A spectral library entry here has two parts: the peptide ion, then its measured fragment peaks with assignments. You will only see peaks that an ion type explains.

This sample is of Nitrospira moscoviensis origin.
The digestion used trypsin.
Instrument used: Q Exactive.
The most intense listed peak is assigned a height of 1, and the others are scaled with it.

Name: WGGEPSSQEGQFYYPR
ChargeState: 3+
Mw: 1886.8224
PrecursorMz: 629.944
data:
  136.075: 0.762  # imm. Y
  157.096: 0.159  # int(PS-CO)
  158.091: 0.085  # y1-NH3
  159.091: 0.526  # imm. W
  167.081: 0.104  # int(PS-H2O)
  169.059: 0.202  # int(GE-H2O)
  175.118: 0.490  # y1
  185.091: 0.129  # int(PS)
  186.086: 0.238  # int(GQ)
  187.071: 0.072  # int(GE)
  198.086: 0.091  # int(SQ-H2O)
  216.097: 0.193  # int(SQ)
  227.101: 0.117  # int(EP)
  244.109: 0.112  # b2
  255.143: 0.446  # y2-NH3
  258.107: 0.095  # int(QE)
  272.170: 0.912  # y2
  297.117: 0.136  # int(QEG-H2O)
  301.128: 0.162  # b3
  315.129: 0.096  # int(QEG)
  400.181: 0.117  # int(PSSQ)
  402.174: 0.100  # a4
  418.206: 0.111  # y3-NH3
  430.169: 0.359  # b4
  435.232: 0.617  # y3
  596.246: 0.076  # b6-H2O
  598.297: 0.875  # y4
  614.256: 0.083  # b6
  745.363: 1.000  # y5
  829.338: 0.068  # b8
  856.398: 0.090  # y6-NH3
  873.423: 0.221  # y6
  913.414: 0.144  # y7-NH3
  930.438: 0.517  # y7
  1042.474: 0.095  # y8-NH3
  1059.482: 0.352  # y8
  1187.535: 0.087  # y9
Certainty: 99%